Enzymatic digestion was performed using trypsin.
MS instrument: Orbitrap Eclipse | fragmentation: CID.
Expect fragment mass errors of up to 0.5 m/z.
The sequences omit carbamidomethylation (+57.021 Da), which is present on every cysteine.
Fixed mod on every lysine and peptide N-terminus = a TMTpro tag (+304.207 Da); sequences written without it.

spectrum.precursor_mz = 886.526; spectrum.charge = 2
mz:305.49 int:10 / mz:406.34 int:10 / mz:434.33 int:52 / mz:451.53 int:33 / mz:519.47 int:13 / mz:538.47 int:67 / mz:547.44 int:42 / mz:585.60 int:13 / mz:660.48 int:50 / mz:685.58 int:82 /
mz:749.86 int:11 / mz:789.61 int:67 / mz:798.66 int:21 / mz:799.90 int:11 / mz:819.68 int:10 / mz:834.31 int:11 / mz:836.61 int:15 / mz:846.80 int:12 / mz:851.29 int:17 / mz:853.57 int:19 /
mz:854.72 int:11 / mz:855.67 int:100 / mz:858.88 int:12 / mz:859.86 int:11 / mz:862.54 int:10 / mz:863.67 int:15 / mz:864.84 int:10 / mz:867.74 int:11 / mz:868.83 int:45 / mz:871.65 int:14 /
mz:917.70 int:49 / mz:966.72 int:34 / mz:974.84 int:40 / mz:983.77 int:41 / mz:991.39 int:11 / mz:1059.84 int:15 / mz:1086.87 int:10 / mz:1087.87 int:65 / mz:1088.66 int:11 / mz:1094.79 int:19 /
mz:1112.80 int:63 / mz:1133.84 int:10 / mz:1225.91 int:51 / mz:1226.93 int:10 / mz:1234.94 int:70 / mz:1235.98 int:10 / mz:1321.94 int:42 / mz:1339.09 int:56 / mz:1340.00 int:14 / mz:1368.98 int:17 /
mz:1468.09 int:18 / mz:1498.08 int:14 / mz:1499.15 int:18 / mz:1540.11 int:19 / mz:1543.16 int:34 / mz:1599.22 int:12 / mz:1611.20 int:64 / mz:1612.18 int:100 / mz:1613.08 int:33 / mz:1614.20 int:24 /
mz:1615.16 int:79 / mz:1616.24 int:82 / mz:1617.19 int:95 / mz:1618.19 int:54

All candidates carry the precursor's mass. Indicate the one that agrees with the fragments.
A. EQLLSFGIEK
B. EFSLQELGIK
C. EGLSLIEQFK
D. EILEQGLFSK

Result: D, EILEQGLFSK. Matched b and y fragment ions: 4 for A, 6 for B, 6 for C and 18 for D.

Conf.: 99%
Labelled peaks: 406.34 (a1) | 434.33 (b1) | 451.53 (y1) | 519.47 (a2) | 538.47 (y2) | 547.44 (b2) | 660.48 (b3) | 685.58 (y3) | 789.61 (b4) | 798.66 (y4) | 855.67 (y5) | 917.70 (b5) | 974.84 (b6) | 983.77 (y6) | 1059.84 (a7) | 1087.87 (b7) | 1094.79 (y7-18) | 1112.80 (y7) | 1225.91 (y8) | 1226.93 (y8 13C) | 1234.94 (b8) | 1235.98 (b8 13C) | 1321.94 (b9) | 1339.09 (y9) | 1340.00 (y9 13C)